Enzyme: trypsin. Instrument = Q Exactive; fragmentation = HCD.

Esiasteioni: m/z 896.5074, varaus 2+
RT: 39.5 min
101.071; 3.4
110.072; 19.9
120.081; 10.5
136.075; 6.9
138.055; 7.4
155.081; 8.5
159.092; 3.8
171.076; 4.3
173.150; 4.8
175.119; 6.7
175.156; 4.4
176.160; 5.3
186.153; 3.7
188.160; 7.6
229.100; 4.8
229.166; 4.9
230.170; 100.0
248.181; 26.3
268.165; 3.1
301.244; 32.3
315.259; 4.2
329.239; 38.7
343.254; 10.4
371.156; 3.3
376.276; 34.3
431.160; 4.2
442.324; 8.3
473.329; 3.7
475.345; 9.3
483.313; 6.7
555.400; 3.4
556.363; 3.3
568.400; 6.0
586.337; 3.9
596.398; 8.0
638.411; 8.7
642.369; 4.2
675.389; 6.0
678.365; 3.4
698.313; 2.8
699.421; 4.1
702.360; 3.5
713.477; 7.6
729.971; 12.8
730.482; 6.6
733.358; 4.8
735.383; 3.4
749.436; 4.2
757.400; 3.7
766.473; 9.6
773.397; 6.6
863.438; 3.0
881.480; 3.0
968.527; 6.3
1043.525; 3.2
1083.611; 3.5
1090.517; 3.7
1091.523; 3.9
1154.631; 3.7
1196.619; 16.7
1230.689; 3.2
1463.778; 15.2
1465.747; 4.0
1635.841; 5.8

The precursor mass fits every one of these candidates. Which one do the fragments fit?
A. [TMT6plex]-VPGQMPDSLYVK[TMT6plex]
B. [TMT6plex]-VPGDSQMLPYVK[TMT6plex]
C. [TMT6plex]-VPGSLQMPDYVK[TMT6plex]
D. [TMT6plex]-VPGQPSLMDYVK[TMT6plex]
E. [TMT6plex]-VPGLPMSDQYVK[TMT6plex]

[TMT6plex]-VPGLPMSDQYVK[TMT6plex] (E).

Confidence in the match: 0.99
Marked peaks:
| m/z | ion |
|---|---|
| 101.071 | Imm-Q |
| 136.075 | Imm-Y |
| 230.170 | whole tag |
| 268.165 | internal PGL |
| 301.244 | a(1) |
| 329.239 | b(1) |
| 376.276 | y(1) |
| 431.160 | internal PMSD |
| 475.345 | y(2) |
| 483.313 | b(3) |
| 568.400 | a(4) |
| 596.398 | b(4) |
| 638.411 | y(3) |
| 749.436 | y(4)-NH3 |
| 766.473 | y(4) |
| 968.527 | y(6) |
| 1196.619 | y(8) |
| 1463.778 | y(11) |